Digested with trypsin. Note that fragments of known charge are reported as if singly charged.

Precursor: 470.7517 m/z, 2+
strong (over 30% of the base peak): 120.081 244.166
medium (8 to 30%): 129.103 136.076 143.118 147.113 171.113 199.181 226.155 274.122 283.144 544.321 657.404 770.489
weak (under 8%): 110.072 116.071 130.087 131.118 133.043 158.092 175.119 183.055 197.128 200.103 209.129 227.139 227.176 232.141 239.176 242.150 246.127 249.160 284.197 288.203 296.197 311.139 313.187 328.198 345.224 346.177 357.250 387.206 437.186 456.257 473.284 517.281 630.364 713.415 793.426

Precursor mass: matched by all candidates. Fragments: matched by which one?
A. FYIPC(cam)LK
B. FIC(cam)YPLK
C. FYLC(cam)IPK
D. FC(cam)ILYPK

Answer: C
b and y ion matches: 5 for A, 3 for B, 7 for C and 3 for D.

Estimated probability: 0.99
Peak annotations: imm F at 120.081, y1-18 at 129.103, y1-17 at 130.087, imm C(cam) at 133.043, imm Y at 136.076, y1 at 147.113, y2-18 at 226.155, y2-17 at 227.139, y2 at 244.166, LC(cam)-28 internal at 246.127, LC(cam) internal at 274.122, a2 at 283.144, b2 at 311.139, y3 at 357.250, LC(cam)I internal at 387.206, YLC(cam) internal at 437.186, y4 at 517.281, y5 at 630.364, y6 at 793.426